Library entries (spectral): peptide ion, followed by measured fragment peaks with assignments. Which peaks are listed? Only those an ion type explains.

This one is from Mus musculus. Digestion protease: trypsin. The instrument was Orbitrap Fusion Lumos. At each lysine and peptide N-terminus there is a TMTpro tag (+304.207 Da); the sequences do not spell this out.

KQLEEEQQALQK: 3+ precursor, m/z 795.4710
305.214 324 intact tag
369.264 79 b1++
433.292 146 b2++
451.320 999 y1
561.371 89 y2-H2O
562.352 317 y2-NH3
579.379 796 y2
692.464 614 y3
737.519 149 b1
763.500 685 y4
789.469 83 prec-H2O+++
838.460 101 b9-NH3++
865.575 121 b2
874.534 106 y5-NH3
891.558 313 y5
903.518 151 b10++
978.657 92 b3
1019.617 169 y6
1107.701 414 b4
1148.652 126 y7
1236.745 469 b5
1277.703 101 y8
1365.785 636 b6
1465.849 200 a7
1493.845 582 b7
1519.828 86 y10
1593.910 199 a8
1603.898 81 b8-H2O
1621.904 833 b8
1692.942 520 b9
Confidence: 99%

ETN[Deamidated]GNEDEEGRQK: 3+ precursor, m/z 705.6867
305.214 868 intact tag
434.257 952 b1
451.321 714 y1
461.277 306 y5++
579.378 556 y2
650.331 850 b3
792.500 832 y4
821.397 317 b5
921.541 230 y5
950.441 290 b6
1050.587 999 y6
1065.466 541 b7
1165.613 275 y7
1465.719 865 y10
1681.798 290 y12
Confidence: 98%

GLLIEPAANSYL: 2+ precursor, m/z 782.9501
136.075 359 Y immonium
141.102 86 int PA-CO
169.097 238 int PA
186.087 43 int AN
202.082 89 int NS
223.107 175 int SY-CO
227.102 31 int EP
240.134 143 int PAA
243.134 38 int IE
251.102 60 int SY
255.108 58 int ANS-H2O
273.119 67 int ANS
295.165 109 y2
305.214 98 intact tag
347.134 35 int NSY-H2O
354.177 152 int PAAN
362.236 114 b1
365.145 41 int NSY
441.210 43 int PAANS
447.324 51 a2
475.319 305 b2
560.408 84 a3
588.404 759 b3
673.492 48 a4
701.487 588 b4
802.536 74 a5
830.530 999 b5
927.584 60 b6
998.620 100 b7
1069.660 36 b8
1253.716 40 b10-NH3
Confidence: 99%

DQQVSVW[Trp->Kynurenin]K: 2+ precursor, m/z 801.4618
257.124 48 int QQ
305.214 296 intact tag
356.193 29 int QQV
420.242 936 b1
451.320 613 y1
520.306 104 a2
548.300 388 b2
624.367 255 y2-NH3
641.395 829 y2
648.364 241 a3
676.358 999 b3
740.463 307 y3
747.432 251 a4
775.427 808 b4
809.484 44 y4-H2O
827.495 809 y4
834.465 59 a5
844.449 260 b5-H2O
862.459 615 b5
926.563 274 y5
933.533 123 a6
943.517 296 b6-H2O
961.527 374 b6
1036.611 22 y6-H2O
1054.621 98 y6
1151.603 225 b7
1164.668 31 y7-H2O
1165.656 99 y7-NH3
1182.681 153 y7
Confidence: 90%

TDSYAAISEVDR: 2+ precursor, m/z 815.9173
112.087 44 R-NH3 immonium
136.076 36 Y immonium
158.092 46 y1-NH3
175.119 999 y1
217.082 61 int SE
273.119 164 y2-NH3
290.147 50 y2
305.214 165 intact tag
322.141 40 int SYA
389.214 261 y3
393.177 54 int SYAA
406.262 68 b1
521.290 281 b2
588.266 49 y5-NH3
605.288 96 y5
608.322 98 b3
718.374 45 y6
771.386 164 b4
789.409 126 y7
842.422 316 b5
860.452 115 y8
913.459 407 b6
1023.511 118 y9
1026.544 118 b7
1092.529 60 y10-H2O
1110.542 906 y10
1225.579 126 y11
Confidence: 99%